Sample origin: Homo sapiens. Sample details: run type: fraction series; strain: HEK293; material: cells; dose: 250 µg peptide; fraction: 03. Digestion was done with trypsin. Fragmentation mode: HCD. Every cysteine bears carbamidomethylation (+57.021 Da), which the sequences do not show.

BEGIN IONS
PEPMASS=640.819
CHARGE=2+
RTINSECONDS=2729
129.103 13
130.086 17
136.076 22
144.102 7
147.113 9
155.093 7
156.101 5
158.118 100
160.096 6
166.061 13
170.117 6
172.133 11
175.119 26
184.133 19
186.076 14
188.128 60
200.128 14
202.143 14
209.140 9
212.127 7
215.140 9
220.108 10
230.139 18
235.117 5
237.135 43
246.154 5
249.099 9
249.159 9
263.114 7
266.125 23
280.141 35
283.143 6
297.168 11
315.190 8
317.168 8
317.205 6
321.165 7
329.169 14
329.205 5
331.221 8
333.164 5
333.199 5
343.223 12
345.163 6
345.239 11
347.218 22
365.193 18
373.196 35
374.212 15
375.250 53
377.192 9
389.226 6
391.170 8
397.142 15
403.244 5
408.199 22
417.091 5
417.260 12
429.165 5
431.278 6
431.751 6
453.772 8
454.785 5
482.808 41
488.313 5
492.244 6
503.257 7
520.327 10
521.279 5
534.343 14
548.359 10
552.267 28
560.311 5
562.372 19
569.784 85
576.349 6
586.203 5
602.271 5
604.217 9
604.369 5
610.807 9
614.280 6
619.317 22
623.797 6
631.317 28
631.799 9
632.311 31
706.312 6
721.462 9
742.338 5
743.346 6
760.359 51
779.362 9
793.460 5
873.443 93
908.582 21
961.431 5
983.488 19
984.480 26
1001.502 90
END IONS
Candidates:
1) (+43.01)-VHQLEQEQAR - 99%
Species: Homo sapiens
Measured neutral mass: 1279.623 Da
Order taken from the database: none
Peak annotations: 175.119 = y1; 246.154 = y2; 374.212 = y3; 503.257 = y4; 631.317 = y5; 760.359 = y6; 873.443 = y7; 1001.502 = y8; 569.784 = y9^2+; 280.141 = b2; 408.199 = b3; 521.279 = b4; 983.488 = y8-H2O; 984.480 = y8-NH3; 492.244 = y8-H2O^2+; 391.170 = b3-NH3; 632.311 = prec-NH3^2+